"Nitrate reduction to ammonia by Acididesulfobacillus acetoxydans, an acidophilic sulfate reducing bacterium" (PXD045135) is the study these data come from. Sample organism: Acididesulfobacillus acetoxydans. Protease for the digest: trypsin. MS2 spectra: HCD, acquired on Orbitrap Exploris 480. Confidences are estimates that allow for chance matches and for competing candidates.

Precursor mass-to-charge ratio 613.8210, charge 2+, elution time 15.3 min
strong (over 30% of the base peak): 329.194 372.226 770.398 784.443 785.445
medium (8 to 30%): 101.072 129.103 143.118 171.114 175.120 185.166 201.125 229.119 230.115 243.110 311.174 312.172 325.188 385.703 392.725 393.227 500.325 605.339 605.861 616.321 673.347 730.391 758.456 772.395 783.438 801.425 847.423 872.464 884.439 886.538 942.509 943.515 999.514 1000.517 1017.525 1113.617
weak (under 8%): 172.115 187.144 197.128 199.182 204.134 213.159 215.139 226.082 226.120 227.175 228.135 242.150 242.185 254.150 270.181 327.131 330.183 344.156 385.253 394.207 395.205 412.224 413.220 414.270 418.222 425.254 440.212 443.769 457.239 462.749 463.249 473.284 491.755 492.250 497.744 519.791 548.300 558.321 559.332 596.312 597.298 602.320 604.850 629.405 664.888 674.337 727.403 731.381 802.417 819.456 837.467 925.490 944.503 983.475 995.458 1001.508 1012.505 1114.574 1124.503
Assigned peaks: y1 = 175.120, y3 = 418.222, y5 = 616.321, y6 = 673.347, y7 = 770.398, y7++ = 385.703, y8 = 884.439, y9 = 1012.505, b2 = 215.139, b4 = 457.239, y9-NH3 = 995.458, y9-H2O++ = 497.744, b2-H2O = 197.128, b3-H2O = 325.188, b4-NH3 = 440.212, a2 = 187.144, internal TQN = 344.156, imm Q = 101.072
Possible identities:
1. LTQNPGPTGWR 99%
Mods: none; Protein: ABC transporter periplasmic binding domain protein (DEACI_0588, A0A8S0WE90); Location: 33-43; Residues whose order the peaks leave open: L1-T2, P7-T8, G9-W10